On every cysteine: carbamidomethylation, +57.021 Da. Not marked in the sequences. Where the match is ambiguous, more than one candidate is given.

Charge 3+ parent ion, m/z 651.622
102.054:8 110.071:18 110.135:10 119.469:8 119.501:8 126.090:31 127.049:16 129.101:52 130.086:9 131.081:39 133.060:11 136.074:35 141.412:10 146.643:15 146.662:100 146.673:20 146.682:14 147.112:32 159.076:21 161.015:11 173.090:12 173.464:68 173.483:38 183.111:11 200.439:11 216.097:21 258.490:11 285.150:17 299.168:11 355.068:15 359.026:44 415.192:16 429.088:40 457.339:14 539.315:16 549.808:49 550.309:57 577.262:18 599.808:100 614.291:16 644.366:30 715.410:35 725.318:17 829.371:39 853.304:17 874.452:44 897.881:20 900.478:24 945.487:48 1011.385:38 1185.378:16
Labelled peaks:
Imm-E	102.054
Imm-H	110.071
y1-H2O	129.101
y1-NH3	130.086
a2	131.081
Imm-Y	136.074
y1	147.112
b2	159.076
y7(2+)	415.192
y5	614.291
y6-NH3	725.318
y7	829.371
y15(2+)	897.881
b9	1011.385
ID: SAYDDKDTDISQNESHK, 90%
Modifications: none
Elemental formula: C79H121N23O35
Theoretical neutral mass: 1951.8395 Da

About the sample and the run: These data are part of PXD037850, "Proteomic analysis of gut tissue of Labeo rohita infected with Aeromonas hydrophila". Organism: Labeo rohita. Sample details: material: intestine tissue; treatment: vehicle (PBS injection); time: 48 hours post infection. Proteolytic enzyme: trypsin. Tandem mass spectra were obtained on Orbitrap Fusion by means of HCD fragmentation.